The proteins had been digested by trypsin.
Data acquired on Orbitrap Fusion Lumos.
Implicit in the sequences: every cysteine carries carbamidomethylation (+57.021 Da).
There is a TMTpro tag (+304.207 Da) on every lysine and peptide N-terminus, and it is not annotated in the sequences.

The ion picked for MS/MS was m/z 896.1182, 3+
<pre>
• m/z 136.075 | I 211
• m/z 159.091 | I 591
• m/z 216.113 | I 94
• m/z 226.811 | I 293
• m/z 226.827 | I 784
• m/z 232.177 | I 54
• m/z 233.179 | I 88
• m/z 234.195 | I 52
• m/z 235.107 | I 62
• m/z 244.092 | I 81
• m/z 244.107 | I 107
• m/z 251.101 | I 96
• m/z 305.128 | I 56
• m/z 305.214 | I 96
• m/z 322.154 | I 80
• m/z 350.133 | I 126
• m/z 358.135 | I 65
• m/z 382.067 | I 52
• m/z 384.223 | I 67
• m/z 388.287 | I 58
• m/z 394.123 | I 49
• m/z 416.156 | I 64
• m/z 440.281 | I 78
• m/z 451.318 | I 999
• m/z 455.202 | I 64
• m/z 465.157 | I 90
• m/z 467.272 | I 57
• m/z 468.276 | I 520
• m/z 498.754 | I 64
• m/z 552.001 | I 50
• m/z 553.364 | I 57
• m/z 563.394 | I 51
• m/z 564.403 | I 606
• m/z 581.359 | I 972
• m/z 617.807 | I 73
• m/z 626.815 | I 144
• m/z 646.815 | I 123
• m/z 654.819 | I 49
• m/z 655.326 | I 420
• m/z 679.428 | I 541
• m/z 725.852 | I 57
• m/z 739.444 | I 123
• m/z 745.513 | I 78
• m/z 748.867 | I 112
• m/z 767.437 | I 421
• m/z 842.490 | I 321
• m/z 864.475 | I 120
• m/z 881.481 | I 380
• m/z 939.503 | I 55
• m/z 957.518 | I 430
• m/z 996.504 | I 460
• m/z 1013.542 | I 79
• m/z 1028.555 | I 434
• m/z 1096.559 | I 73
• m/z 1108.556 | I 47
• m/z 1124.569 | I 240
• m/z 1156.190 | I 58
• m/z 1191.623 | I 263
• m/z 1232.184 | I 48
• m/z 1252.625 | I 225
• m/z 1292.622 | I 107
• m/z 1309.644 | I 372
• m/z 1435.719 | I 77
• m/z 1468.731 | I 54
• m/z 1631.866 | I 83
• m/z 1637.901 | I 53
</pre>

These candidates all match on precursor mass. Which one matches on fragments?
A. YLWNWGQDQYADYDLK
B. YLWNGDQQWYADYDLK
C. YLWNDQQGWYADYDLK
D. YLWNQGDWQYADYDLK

C

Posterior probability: 0.99
Peak annotations: immonium Y = 136.08, immonium W = 159.09, internal GW-28 = 216.11, internal YA = 235.11, internal DQ = 244.09, internal GW = 244.11, cleaved tag = 305.21, internal YAD = 350.13, internal NDQ = 358.14, internal DYD = 394.12, internal WND = 416.16, a1 = 440.28, y1 = 451.32, internal ADYD = 465.16, b1 = 468.28, a2 = 553.36, y2 = 564.40, b2 = 581.36, y3 = 679.43, a3 = 739.44, b3 = 767.44, y4 = 842.49, b4 = 881.48, y5-18 = 939.50, y5 = 957.52, b5 = 996.50, y6 = 1028.56, b6 = 1124.57, y7 = 1191.62, b7 = 1252.63, b8-17 = 1292.62, b8 = 1309.64